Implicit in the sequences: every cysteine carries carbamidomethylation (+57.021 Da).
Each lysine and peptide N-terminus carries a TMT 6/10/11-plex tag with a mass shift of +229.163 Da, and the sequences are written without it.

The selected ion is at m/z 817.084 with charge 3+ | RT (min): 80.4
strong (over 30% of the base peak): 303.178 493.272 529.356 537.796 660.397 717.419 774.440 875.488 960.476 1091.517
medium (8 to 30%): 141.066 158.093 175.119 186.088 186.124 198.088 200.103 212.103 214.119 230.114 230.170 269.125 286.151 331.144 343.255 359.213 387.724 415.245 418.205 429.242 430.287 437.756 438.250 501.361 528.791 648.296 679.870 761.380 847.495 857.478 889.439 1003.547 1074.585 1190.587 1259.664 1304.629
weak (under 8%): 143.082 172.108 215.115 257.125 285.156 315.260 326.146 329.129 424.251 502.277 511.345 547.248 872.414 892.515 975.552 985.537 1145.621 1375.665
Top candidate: ISVMGGTQAANVMAQITEDQR (prob. 99%)
PTMs: only the fixed ones
Theoretical neutral mass: 2448.2304 Da
Matched intensity: 75%
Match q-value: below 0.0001
Protein match: Probable methylcrotonoyl-CoA carboxylase beta chain, mitochondrial (Mccc2, Q9V9A7)
Position in protein: 485-505
Protein's organism: Drosophila melanogaster
Observed mass: 2448.230 Da
Order taken from the database: none
What each peak is:
175.119,y1
303.178,y2
418.205,y3
547.248,y4
648.296,y5
761.380,y6
889.439,y7
960.476,y8
1091.517,y9
1190.587,y10
1304.629,y11
1375.665,y12
343.255,b1
430.287,b2
529.356,b3
660.397,b4
717.419,b5
774.440,b6
875.488,b7
1003.547,b8
1074.585,b9
1145.621,b10
1259.664,b11
158.093,y1-NH3
286.151,y2-NH3
872.414,y7-NH3
511.345,b3-H2O
857.478,b7-H2O
985.537,b8-H2O
315.260,a1
501.361,a3
847.495,a7
975.552,a8
143.082,int(AA)
172.108,int(QA-CO)
186.088,int(AN)
186.124,int(NV-CO)
200.103,int(QA)
212.103,int(TQ-H2O)
214.119,int(NV)
230.114,int(TQ)
257.125,int(AAN)
285.156,int(ANV)
331.144,int(MAQ)
230.170,tag ion

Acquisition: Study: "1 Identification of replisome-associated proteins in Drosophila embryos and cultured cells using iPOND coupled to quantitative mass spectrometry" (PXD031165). The analysed material came from Drosophila melanogaster. Sample details: extract: iPOND streptavidin pull-down of EdU-labelled nascent chromatin; multiplexed conditions: EdU pulse and thymidine chase replicates. Digest: trypsin. The technique used to fragment the peptides was HCD.